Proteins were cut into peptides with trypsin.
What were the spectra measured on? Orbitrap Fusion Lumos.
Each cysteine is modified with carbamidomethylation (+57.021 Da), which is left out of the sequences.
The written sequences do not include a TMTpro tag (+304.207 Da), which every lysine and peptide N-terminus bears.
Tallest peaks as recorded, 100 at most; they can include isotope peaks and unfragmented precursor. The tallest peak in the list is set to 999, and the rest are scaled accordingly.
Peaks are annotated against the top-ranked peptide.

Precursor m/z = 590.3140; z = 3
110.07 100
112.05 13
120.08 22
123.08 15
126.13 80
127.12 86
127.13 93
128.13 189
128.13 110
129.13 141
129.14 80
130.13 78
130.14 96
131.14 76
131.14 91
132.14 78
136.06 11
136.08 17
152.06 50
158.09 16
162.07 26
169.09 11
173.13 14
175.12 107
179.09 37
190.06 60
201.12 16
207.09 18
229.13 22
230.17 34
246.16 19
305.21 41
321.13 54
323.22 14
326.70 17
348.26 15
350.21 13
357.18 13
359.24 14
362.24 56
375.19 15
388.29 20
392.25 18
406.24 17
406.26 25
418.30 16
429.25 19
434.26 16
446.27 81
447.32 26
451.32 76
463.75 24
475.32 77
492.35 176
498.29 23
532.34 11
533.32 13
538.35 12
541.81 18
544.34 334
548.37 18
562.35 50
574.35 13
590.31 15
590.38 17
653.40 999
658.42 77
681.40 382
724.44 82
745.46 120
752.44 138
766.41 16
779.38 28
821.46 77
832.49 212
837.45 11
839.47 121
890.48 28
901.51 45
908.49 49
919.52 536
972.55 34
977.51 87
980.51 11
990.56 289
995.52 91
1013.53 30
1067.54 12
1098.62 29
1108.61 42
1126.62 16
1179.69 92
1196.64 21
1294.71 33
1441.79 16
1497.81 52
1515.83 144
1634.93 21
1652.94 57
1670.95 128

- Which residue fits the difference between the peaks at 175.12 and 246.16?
  gap=71.04; residue=alanine (A); residue mass=71.04

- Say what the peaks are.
  m/z 175.12: y1
m/z 246.16: y2
m/z 359.24: y3
m/z 446.27: y4
m/z 658.42: y6
m/z 745.46: y7
m/z 832.49: y8
m/z 919.52: y9
m/z 990.56: y10
m/z 362.24: b1
m/z 475.32: b2
m/z 779.38: b4
m/z 158.09: y1-NH3
m/z 229.13: y2-NH3
m/z 429.25: y4-NH3
m/z 901.51: y9-H2O
m/z 972.55: y10-H2O
m/z 1196.64: y12-H3PO4
m/z 544.34: b3-H3PO4
m/z 681.40: b4-H3PO4
m/z 752.44: b5-H3PO4
m/z 839.47: b6-H3PO4
m/z 463.75: b7-H3PO4++
m/z 1013.53: b8-H3PO4
m/z 1126.62: b9-H3PO4
m/z 447.32: a2
m/z 590.31: p+++
m/z 173.13: int(SI-CO)
m/z 201.12: int(SI)
m/z 375.19: int(SSSI)
m/z 110.07: imm H
m/z 305.21: intact tag
m/z 126.13: tag reporter
m/z 127.12: tag reporter
m/z 127.13: tag reporter
m/z 128.13: tag reporter
m/z 128.13: tag reporter
m/z 129.13: tag reporter
m/z 129.14: tag reporter
m/z 130.13: tag reporter
m/z 130.14: tag reporter
m/z 131.14: tag reporter
m/z 131.14: tag reporter
m/z 132.14: tag reporter

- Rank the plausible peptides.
  GIS[+79.9663]HASSSIVSLAR (prob. 99%)

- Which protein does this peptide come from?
  OTU domain-containing protein 7B (Otud7b, B2RUR8), residues 98 to 111.

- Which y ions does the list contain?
  y1, y2, y3, y4, y6, y7, y8, y9 and y10.

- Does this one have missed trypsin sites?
  The peptide contains none.